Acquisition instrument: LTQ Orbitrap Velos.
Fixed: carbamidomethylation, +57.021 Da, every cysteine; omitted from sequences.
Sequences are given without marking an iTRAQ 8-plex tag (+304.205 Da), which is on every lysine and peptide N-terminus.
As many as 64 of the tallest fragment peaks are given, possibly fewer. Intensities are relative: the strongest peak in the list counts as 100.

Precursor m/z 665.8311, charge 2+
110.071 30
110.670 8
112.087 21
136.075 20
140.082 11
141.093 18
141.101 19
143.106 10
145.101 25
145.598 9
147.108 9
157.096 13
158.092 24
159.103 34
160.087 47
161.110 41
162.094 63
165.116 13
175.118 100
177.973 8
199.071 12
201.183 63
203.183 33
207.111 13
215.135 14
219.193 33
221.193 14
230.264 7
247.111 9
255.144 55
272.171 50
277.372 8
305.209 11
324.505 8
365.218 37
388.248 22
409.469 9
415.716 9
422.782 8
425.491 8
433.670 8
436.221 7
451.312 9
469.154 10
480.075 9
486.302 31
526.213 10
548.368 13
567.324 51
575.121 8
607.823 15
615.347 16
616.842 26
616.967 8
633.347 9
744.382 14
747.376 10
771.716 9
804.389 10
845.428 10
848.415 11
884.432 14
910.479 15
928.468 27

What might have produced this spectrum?
1) T(ph)TEETIPR (confidence 95%)

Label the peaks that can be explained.
Imm-R-NH3 (112.087) | y1-NH3 (158.092) | y1 (175.118) | y2-NH3 (255.144) | y2 (272.171) | intact tag (305.209) | y4 (486.302) | y5 (615.347) | precursor-H3PO4²⁺ (616.842) | y6 (744.382) | b4-H3PO4 (747.376) | y7 (845.428) | b5-H3PO4 (848.415)

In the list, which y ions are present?
y1, y2, y4, y5, y6 and y7.

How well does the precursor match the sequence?
Computed m/z 665.8315, giving -0.6 ppm error.

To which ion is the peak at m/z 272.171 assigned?
That's y2 at m/z 272.171, in other words the last 2 residues (PR), charge 1+.